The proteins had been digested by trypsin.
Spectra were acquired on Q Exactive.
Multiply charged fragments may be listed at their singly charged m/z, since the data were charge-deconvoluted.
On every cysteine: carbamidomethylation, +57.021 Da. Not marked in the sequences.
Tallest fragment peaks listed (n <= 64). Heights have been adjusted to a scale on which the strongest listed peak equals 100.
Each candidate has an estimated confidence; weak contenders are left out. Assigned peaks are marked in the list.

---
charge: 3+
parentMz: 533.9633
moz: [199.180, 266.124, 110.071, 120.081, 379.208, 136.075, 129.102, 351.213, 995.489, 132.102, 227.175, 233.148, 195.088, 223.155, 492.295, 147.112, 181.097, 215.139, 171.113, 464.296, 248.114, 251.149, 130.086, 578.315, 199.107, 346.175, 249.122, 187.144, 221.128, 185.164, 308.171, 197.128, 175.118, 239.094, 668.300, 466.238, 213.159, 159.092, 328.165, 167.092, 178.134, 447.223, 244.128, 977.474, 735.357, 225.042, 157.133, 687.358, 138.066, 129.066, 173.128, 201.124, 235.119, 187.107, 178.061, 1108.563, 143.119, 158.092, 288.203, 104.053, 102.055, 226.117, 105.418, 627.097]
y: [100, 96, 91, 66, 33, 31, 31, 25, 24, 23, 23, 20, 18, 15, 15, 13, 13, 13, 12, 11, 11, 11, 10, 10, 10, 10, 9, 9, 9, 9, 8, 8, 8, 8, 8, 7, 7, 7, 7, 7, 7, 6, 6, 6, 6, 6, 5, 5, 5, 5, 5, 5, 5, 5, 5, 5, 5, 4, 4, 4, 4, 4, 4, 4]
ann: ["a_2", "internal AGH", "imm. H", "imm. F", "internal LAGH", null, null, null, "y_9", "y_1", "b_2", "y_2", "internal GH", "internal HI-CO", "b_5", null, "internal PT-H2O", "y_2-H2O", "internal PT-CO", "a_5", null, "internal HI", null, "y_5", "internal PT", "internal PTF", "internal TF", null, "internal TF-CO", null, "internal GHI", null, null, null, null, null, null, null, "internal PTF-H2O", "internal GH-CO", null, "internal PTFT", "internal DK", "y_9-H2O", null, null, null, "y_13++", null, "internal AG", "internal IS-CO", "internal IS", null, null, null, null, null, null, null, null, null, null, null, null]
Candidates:
  LLAGHISSDKPTFTL [90%]
Elemental formula: C73H118N18O22; Intensity explained: 72%; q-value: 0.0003; Order not fixed by the main ion series: A3-H5, S7-K10, P11-F13